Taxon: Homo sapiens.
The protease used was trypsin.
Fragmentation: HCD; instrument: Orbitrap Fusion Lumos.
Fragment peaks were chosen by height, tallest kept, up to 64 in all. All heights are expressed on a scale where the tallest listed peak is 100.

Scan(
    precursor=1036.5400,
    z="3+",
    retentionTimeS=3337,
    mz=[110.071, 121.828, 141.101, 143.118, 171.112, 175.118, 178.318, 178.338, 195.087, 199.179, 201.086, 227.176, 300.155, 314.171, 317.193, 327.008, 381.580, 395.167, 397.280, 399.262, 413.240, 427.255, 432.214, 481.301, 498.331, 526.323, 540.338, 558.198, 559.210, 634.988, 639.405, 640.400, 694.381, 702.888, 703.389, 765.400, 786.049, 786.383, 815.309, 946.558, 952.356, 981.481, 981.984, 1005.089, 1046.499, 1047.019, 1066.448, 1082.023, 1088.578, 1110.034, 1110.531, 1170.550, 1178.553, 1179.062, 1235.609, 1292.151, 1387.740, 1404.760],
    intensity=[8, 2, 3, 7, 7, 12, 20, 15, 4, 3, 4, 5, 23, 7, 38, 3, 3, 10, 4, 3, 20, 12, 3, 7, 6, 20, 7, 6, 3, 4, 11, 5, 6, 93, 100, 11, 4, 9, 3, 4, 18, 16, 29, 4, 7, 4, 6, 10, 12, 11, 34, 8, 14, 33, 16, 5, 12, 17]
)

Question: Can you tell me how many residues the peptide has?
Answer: Its length is 29 residues.

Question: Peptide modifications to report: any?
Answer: Yep: carbamidomethylation on C14.

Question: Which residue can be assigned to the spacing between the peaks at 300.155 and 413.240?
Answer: They sit 113.085 apart, and that matches leucine or isoleucine (L/I) (residue mass 113.084).

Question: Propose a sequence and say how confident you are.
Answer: VAELLLLHGAEPNC[Carbamidomethyl]ADPATLTRPVHDAAR (confidence 99%)

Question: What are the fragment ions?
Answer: 175.118 y1; 317.193 y3; 432.214 y4; 765.400 y7; 1404.760 y13; 702.888 y13 2+; 981.481 y18 2+; 1110.034 y21 2+; 1178.553 y22 2+; 171.112 b2; 300.155 b3; 413.240 b4; 526.323 b5; 639.405 b6; 946.558 b9; 1387.740 y13-NH3; 694.381 y13-NH3 2+; 143.118 a2; 498.331 a5; 195.087 int(HG); 199.179 int(LL-CO); 201.086 int(AE); 227.176 int(LL); 314.171 int(AEL); 395.167 int(HGAE); 427.255 int(AELL); 558.198 int(PNC[Carbamidomethyl]AD); 110.071 immonium H; 703.389 y13 2+ isotope; 981.984 y18 2+ isotope; 1179.062 y22 2+ isotope

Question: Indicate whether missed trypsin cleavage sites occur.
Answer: Count: 0.